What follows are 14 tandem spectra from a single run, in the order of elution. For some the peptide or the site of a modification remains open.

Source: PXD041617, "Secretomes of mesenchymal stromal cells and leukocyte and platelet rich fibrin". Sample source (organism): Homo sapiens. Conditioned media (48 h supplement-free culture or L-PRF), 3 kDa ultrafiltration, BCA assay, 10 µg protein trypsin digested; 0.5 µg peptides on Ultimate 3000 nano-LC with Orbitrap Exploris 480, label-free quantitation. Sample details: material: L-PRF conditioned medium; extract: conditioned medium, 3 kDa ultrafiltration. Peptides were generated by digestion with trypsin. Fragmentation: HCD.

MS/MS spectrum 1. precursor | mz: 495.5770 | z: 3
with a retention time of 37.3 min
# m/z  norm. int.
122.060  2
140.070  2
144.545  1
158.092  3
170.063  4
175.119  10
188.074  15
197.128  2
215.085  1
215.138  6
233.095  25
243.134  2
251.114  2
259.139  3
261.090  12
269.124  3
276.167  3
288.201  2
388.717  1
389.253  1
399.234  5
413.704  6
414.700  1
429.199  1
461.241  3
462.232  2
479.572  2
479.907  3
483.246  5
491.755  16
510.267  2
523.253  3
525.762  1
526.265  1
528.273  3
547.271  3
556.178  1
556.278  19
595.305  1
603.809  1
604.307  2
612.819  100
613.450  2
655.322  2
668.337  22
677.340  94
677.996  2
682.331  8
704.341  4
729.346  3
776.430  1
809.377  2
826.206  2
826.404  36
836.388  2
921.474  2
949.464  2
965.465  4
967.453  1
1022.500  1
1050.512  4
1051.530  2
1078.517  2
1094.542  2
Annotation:
mz,ion
175.119,y1 +R
276.167,y2 +T
389.253,y3 +I
729.346,y7
826.404,y8 +P
413.704,y8 2+
491.755,y9 2+ +R
556.278,y10 2+ +E
612.819,y11 2+ +L
677.340,y12 2+ +E
261.090,b2 +ME
158.092,y1-NH3
259.139,y2-NH3
809.377,y8-NH3
483.246,y9-NH3 2+
547.271,y10-H2O 2+
603.809,y11-H2O 2+
604.307,y11-NH3 2+
668.337,y12-H2O 2+
233.095,a2
197.128,internal IT-H2O
215.138,internal IT
243.134,internal EL
399.234,internal LER
528.273,internal ELER
Proposed sequence: MELERPGGN[-17.0265]EITR
ID confidence: 70%
Not ruled out: none found

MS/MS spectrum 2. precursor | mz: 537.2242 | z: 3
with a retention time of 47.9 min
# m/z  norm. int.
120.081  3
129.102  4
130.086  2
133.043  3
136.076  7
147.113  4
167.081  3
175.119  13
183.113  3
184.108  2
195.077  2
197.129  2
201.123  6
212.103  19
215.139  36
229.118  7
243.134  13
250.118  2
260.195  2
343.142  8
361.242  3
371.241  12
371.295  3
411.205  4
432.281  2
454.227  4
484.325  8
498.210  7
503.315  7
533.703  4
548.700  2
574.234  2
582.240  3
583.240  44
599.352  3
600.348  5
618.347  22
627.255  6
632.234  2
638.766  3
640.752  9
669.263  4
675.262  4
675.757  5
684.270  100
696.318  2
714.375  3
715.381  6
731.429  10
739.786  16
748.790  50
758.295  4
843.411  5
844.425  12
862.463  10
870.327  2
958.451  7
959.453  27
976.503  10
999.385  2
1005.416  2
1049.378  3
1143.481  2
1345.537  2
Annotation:
mz,ion
175.119,y1 +R
498.210,y3 +YC[+57.0215]
627.255,y4 +E
758.295,y5 +M
1143.481,y9
640.752,y10 2+ +D[+21.9819]
684.270,y11 2+ +S
748.790,y12 2+ +E
243.134,b2 +LE
632.234,y10-NH3 2+
675.262,y11-H2O 2+
675.757,y11-NH3 2+
739.786,y12-H2O 2+
215.139,a2
133.043,immonium C(cam)
136.076,immonium Y
Proposed sequence: LESDVSAQMEYC[+57.0215]R with a sodium ion in place of a proton (+21.982 Da) (unlocalised)
ID confidence: 90%
Not ruled out: none found

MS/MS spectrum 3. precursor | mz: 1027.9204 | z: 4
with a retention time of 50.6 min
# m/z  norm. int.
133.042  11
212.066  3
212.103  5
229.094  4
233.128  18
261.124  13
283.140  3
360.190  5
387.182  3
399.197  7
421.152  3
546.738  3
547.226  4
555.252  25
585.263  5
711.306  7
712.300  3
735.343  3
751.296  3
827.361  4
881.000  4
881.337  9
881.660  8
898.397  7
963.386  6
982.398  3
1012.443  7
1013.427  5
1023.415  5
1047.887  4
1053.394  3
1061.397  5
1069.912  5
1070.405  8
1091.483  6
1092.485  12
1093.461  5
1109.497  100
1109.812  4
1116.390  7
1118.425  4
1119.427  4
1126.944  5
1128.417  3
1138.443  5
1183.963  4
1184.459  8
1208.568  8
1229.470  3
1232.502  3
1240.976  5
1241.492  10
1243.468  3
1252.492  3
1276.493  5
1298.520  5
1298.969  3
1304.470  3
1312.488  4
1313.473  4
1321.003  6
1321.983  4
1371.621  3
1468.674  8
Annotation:
mz,ion
399.197,y3 +HDK
585.263,y5 +AD
827.361,y7 +NQ
898.397,y8 +A
1012.443,y9 +N
1109.497,y10 +P
555.252,y10 2+
1208.568,y11 +V
1371.621,y12 +Y
1468.674,y13 +P
1241.492,y32 3+
387.182,b4
547.226,b5 +C[+57.0215]
1116.390,b10
1229.470,b11 +I
1069.912,b19 2+
1183.963,b21 2+ +LD
1240.976,b22 2+ +N
1321.003,b23 2+ +C[+57.0215]
1091.483,y10-H2O
1092.485,y10-NH3
546.738,y10-NH3 2+
1061.397,b19-NH3 2+
1312.488,b23-NH3 2+
1023.415,p-H2O 4+
212.066,internal N[-17.0265]N
212.103,internal PN
229.094,internal NN
233.128,internal PY-CO
261.124,internal PY
283.140,internal PNA
360.190,internal PYV
421.152,internal C[+57.0215]PY
133.042,immonium C(cam)
1070.405,b19 2+ iso1
1184.459,b21 2+ iso1
Proposed sequence: IGDTC[+57.0215]DN[-17.0265]NQDIDEDGHQNNLDNC[+57.0215]PYVPNANQADHDK
ID confidence: 15%
Not ruled out: IGDTC[+57.0215]DNN[-17.0265]QDIDEDGHQNNLDNC[+57.0215]PYVPNANQADHDK, probability 15%; IGDTC[+57.0215]DNNQ[-17.0265]DIDEDGHQNNLDNC[+57.0215]PYVPNANQADHDK, probability 10%

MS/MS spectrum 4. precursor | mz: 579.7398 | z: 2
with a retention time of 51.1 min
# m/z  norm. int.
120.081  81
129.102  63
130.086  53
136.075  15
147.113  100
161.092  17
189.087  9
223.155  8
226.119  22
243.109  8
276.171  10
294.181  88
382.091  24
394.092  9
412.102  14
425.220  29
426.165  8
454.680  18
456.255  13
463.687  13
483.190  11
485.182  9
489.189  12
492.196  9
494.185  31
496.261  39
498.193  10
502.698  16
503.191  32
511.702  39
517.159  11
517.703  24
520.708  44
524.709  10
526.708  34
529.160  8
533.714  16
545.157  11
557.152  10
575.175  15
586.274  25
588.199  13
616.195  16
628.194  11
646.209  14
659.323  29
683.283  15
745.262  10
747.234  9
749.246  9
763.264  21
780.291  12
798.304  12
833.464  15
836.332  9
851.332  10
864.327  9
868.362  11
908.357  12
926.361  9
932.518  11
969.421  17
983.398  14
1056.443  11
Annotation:
mz,ion
147.113,y1 +K
294.181,y2 +F
425.220,y3 +M
496.261,y4 +A
659.323,y5 +Y
798.304,y6 +D[+23.9581]
189.087,b2 +TS
129.102,y1-H2O
130.086,y1-NH3
276.171,y2-H2O
780.291,y6-H2O
851.332,y7-H2O
426.165,y7-H2O 2+
520.708,y9-NH3 2+
161.092,a2
120.081,immonium F
136.075,immonium Y
Proposed sequence: TSTADYAMFK, carrying an aluminium ion in place of three protons (+23.958 Da) at an undetermined site
ID confidence: 90%
Not ruled out: none found

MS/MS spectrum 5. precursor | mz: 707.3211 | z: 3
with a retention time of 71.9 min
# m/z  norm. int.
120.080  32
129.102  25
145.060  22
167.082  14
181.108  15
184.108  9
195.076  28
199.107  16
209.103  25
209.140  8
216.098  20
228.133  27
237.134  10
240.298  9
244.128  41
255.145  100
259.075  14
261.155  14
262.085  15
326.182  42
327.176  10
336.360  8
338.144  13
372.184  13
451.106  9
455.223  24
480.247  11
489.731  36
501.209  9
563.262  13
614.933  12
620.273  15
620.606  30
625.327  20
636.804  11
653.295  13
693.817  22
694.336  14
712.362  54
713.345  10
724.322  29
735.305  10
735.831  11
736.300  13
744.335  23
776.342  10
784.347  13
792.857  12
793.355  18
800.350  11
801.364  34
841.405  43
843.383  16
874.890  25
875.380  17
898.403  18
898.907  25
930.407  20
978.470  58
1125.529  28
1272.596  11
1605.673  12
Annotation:
mz,ion
255.145,y2 +HV
326.182,y3 +A
455.223,y4 +E
625.327,y6 +GL
712.362,y7 +S
841.405,y8 +E
978.470,y9 +H
489.731,y9 2+
1125.529,y10 +F
563.262,y10 2+
1272.596,y11 +F
636.804,y11 2+
693.817,y12 2+ +N
744.335,y13 2+ +T
801.364,y14 2+ +N
874.890,y15 2+ +M[+15.9949]
145.060,b2 +SG
244.128,b3 +V
372.184,b4 +Q
237.134,y2-H2O
735.831,y13-NH3 2+
792.857,y14-NH3 2+
930.407,y16-NH3 2+
501.209,b5-H2O
181.108,internal AH-CO
209.103,internal AH
216.098,internal NT
228.133,internal VQ
262.085,internal M[+15.9949]N
338.144,internal EAH
120.080,immonium F
793.355,y14-NH3 2+ iso1
Proposed sequence: SGVQM[+15.9949]NTNFFHESGLEAHV
ID confidence: 99%
Not ruled out: none found
Modified residues: oxidation on M5
Formula: C91H134N26O31S
Cleavages seen: 15 of 18
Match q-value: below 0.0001
Termini: one end was not made by the enzyme

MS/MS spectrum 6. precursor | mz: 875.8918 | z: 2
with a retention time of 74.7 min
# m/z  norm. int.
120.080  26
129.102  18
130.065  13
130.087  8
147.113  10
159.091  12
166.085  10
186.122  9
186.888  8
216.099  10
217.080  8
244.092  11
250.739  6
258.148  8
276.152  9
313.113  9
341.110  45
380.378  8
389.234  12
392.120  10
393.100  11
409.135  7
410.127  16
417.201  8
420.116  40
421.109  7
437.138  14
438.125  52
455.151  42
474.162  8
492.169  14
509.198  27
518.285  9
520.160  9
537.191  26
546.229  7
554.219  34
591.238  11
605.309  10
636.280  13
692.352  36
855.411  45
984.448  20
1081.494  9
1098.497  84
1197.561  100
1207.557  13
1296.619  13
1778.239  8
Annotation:
mz,ion
147.113,y1 +K
276.152,y2 +E
389.234,y3 +L
518.285,y4 +E
605.309,y5 +S
692.352,y6 +S
855.411,y7 +Y
984.448,y8 +E
1098.497,y9 +N
1197.561,y10 +V
1296.619,y11 +V
341.110,b3 +D[-18.0106]NE
455.151,b4 +N
554.219,b5 +V
129.102,y1-H2O
130.087,y1-NH3
258.148,y2-H2O
437.138,b4-H2O
438.125,b4-NH3
537.191,b5-NH3
313.113,a3
216.099,internal NE-CO
217.080,internal SE
244.092,internal NE
Proposed sequence: D[-18.0106]NENVVNEYSSELEK
ID confidence: 55%
Not ruled out: DNE[-18.0106]NVVNEYSSELEK, probability 30%

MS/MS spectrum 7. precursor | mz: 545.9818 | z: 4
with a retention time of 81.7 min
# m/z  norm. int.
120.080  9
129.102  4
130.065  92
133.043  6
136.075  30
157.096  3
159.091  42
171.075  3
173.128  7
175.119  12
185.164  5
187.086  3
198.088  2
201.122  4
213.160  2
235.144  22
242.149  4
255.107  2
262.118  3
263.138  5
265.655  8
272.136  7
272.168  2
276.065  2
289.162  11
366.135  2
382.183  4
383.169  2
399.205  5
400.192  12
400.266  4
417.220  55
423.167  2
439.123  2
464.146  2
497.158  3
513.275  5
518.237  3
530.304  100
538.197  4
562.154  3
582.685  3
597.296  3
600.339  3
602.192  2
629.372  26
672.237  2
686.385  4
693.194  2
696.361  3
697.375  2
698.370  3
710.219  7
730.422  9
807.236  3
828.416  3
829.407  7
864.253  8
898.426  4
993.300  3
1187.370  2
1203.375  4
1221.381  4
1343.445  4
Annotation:
mz,ion
175.119,y1 +R
289.162,y2 +N
417.220,y3 +Q
530.304,y4 +I
265.655,y4 2+
629.372,y5 +V
730.422,y6 +T
263.138,b2 +VY
423.167,b3 +C[+57.0215]
562.154,b4 +D[+23.9581]
693.194,b5 +M
807.236,b6 +N
272.136,y2-NH3
400.192,y3-NH3
513.275,y4-NH3
235.144,a2
173.128,internal TV-CO
185.164,internal VI-CO
201.122,internal TV
213.160,internal VI
242.149,internal IQ
133.043,immonium C(cam)
136.075,immonium Y
159.091,immonium W
Proposed sequence: VYC[+57.0215]DMNTENGGWTVIQNR, carrying an aluminium ion in place of three protons (+23.958 Da) at an undetermined site
ID confidence: 90%
Not ruled out: none found

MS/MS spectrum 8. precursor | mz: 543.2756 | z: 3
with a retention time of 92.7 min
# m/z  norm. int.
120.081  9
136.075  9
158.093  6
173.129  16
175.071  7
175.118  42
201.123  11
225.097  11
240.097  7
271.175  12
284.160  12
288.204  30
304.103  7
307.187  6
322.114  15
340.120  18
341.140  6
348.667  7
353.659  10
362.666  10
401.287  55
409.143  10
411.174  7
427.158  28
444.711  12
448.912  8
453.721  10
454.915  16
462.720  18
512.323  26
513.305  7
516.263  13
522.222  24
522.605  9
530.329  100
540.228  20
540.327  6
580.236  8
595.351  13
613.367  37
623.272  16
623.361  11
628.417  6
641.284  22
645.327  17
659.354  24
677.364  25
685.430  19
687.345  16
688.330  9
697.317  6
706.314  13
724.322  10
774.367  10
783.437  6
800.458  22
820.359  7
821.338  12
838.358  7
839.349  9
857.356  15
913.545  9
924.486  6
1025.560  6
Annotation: none made
Proposed sequence: none found

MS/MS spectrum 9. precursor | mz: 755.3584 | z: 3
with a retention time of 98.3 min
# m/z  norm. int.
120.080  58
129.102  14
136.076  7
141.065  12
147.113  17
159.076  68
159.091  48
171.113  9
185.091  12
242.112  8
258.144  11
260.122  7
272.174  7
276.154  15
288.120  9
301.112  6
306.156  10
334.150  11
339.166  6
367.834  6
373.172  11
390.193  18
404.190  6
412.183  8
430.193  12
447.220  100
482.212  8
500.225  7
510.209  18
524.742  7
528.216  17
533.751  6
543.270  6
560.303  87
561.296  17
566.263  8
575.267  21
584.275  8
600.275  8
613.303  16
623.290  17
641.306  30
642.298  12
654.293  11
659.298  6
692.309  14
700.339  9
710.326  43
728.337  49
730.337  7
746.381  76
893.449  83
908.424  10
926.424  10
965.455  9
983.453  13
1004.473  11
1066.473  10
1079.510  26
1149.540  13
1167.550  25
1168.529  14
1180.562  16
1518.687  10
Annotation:
mz,ion
147.113,y1 +K
276.154,y2 +E
390.193,y3 +N
447.220,y4 +G
560.303,y5 +L
746.381,y6 +W
893.449,y7 +F
1079.510,y8 +E[+57.0215]
1180.562,y9 +T
528.216,b5
641.306,b6 +L
728.337,b7 +S
926.424,b9 +PT
983.453,b10 +G
1518.687,b14
129.102,y1-H2O
258.144,y2-H2O
373.172,y3-NH3
430.193,y4-NH3
543.270,y5-NH3
510.209,b5-H2O
623.290,b6-H2O
710.326,b7-H2O
404.190,b8-H2O 2+
908.424,b9-H2O
965.455,b10-H2O
533.751,b11-H2O 2+
1167.550,b12-H2O
584.275,b12-H2O 2+
159.076,a2
500.225,a5
613.303,a6
700.339,a7
171.113,internal LG
185.091,internal SP
242.112,internal TGT-H2O
260.122,internal TGT
288.120,internal TE[+57.0215]
301.112,internal GNE
120.080,immonium F
159.091,immonium W
Proposed sequence: EGFGHLSPTGTTE[+57.0215]FWLGNEK
ID confidence: 90%
Not ruled out: none found
Modified residues: carbamidomethylation on E13
Formula: C102H146N26O33
Cleavages seen: 14 of 19
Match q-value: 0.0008

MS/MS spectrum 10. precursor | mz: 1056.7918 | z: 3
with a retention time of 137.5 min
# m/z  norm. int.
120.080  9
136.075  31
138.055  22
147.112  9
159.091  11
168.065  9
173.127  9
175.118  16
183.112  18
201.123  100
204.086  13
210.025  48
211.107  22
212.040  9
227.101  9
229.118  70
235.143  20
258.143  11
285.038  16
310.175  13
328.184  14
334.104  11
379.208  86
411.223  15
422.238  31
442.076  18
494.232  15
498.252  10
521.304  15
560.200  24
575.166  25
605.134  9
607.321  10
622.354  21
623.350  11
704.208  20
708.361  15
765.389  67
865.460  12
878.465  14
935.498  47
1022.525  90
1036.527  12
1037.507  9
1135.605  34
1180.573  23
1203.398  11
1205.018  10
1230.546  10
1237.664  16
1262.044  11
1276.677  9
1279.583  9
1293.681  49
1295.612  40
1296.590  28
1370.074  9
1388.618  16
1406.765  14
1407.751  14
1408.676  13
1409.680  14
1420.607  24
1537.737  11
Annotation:
mz,ion
175.118,y1 +R
379.208,y3 +GF
494.232,y4 +D
607.321,y5 +L
708.361,y6 +T
765.389,y7 +G
878.465,y8 +I
935.498,y9 +G
1022.525,y10 +S
1135.605,y11 +L
1293.681,y13 +GT
1406.765,y14 +L
1205.018,y23 2+
229.118,b2 +EV
328.184,b3 +V
1203.398,b11
211.107,b2-H2O
310.175,b3-H2O
411.223,b4-H2O
498.252,b5-H2O
201.123,a2
227.101,internal PE
258.143,internal LSG
334.104,internal AM[+15.9949]D
560.200,internal PEAM[+15.9949]D
120.080,immonium F
Proposed sequence: EVVTSEDGSDC[+57.0215]PEAM[+15.9949]DLGTLSGIGTLDGFR, carrying an aluminium ion in place of three protons (+23.958 Da) at an undetermined site
ID confidence: 85%
Not ruled out: EVVTSEDGSDC[+57.0215]P[+15.9949]EAMDLGTLSGIGTLDGFR and an aluminium ion in place of three protons (+23.958 Da), position not fixed by the fragments, probability 5%

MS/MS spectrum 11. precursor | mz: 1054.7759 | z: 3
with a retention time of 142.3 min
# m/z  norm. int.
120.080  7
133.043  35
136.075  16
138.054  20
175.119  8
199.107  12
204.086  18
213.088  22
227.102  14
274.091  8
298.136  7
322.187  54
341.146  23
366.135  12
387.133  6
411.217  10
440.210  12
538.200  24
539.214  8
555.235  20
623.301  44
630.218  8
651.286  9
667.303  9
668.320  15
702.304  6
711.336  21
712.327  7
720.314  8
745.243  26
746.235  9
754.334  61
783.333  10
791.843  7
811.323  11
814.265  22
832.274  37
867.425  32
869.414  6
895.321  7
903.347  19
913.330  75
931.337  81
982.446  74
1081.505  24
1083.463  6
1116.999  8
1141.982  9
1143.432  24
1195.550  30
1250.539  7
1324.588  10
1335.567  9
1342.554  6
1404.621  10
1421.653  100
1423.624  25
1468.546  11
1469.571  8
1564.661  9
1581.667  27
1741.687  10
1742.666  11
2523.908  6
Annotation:
mz,ion
175.119,y1 +R
322.187,y2 +F
667.303,y5 +ETD
754.334,y6 +S
867.425,y7 +I
982.446,y8 +D
1081.505,y9 +V
1195.550,y10 +N
1324.588,y11 +E
1421.653,y12 +P
711.336,y12 2+
1581.667,y13 +C[+57.0215]
1335.567,y23 2+
630.218,b5
745.243,b6 +D
832.274,b7 +S
931.337,b8 +V
1143.432,b10 +PD
1468.546,b13 +ID[-18.0106]D
1741.687,b15 +IC[+57.0215]
1404.621,y12-NH3
1564.661,y13-NH3
814.265,b7-H2O
913.330,b8-H2O
903.347,a8
199.107,internal PE-CO
213.088,internal PD
227.102,internal PE
341.146,internal PEN
387.133,internal C[+57.0215]PE
440.210,internal PENV
668.320,internal PENVDI
120.080,immonium F
133.043,immonium C(cam)
Proposed sequence: DDFDHDSVPDID[-18.0106]DIC[+57.0215]PENVDISETDFR
ID confidence: 45%
Not ruled out: DDFDHDSVPDIDD[-18.0106]IC[+57.0215]PENVDISETDFR, probability 45%

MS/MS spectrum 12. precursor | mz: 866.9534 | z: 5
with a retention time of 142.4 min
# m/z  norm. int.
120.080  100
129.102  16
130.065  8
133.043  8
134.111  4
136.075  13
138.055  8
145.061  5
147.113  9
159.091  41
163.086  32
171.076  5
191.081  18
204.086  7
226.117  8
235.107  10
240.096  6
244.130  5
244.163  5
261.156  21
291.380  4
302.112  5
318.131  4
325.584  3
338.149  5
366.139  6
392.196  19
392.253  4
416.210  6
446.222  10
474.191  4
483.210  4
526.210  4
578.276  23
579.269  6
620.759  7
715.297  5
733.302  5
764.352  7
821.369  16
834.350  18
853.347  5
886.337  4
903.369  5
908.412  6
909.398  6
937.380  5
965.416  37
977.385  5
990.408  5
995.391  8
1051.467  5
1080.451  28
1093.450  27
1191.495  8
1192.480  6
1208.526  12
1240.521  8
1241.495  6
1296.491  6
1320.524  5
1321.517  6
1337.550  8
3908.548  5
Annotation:
mz,ion
147.113,y1 +K
261.156,y2 +N
392.196,y3 +M
578.276,y4 +W
764.352,y5 +W
821.369,y6 +G
908.412,y7 +S
965.416,y8 +G
483.210,y8 2+
1080.451,y9 +D
1208.526,y10 +Q
1337.550,y11 +E
715.297,y18 3+
191.081,b1 +[+43.0058]-F
338.149,b2 +F
834.350,b7
1093.450,b9 +MQ
1240.521,b10 +F
620.759,b10 2+
129.102,y1-H2O
244.130,y2-NH3
1191.495,y10-NH3
1320.524,y11-NH3
474.191,b8-H2O 2+
163.086,a1
145.061,internal GS
235.107,internal FS
302.112,internal WD
120.080,immonium F
133.043,immonium C(cam)
159.091,immonium W
1321.517,y11-NH3 iso1
Proposed sequence: [+43.0058]-FFTSHNGMQFSTWDNDNDKFEGNC[+57.0215]AEQDGSGWWMNK
ID confidence: 40%
Not ruled out: none found

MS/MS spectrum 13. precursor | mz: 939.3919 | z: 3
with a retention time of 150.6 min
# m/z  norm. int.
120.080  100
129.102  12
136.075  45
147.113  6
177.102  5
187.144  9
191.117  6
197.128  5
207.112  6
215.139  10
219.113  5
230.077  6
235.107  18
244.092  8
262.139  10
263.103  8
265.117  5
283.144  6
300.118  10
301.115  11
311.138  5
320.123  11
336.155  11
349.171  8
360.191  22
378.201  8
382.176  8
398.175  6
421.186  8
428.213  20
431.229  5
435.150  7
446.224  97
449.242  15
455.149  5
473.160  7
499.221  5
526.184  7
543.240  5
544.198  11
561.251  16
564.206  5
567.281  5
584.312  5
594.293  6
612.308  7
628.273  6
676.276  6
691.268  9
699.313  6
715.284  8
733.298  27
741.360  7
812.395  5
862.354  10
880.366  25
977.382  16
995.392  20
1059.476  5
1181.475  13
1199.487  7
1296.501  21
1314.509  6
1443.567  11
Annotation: none made
Proposed sequence: no reliable match

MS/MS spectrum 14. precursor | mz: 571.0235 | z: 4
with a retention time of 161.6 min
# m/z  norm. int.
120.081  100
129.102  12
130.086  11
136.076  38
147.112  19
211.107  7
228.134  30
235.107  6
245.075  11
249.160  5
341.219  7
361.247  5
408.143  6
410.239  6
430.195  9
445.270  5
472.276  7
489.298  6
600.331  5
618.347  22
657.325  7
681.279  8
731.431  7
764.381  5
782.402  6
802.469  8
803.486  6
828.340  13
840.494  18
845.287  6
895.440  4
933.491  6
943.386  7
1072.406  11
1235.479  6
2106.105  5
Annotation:
mz,ion
147.112,y1 +K
361.247,y3 +TI
489.298,y4 +Q
618.347,y5 +E
731.431,y6 +I
802.469,y7 +A
933.491,y8 +M
228.134,b2 +VQ
341.219,b3 +L
681.279,b6 +SND[+23.9581]
828.340,b7 +F
943.386,b8 +D
1072.406,b9 +E
1235.479,b10 +Y
129.102,y1-H2O
130.086,y1-NH3
472.276,y4-NH3
600.331,y5-H2O
211.107,b2-NH3
410.239,b4-H2O
245.075,internal DE
408.143,internal DEY
120.081,immonium F
136.076,immonium Y
Proposed sequence: VQLSNDFDEYIMAIEQTIK, carrying an aluminium ion in place of three protons (+23.958 Da) at an undetermined site
ID confidence: 90%
Not ruled out: none found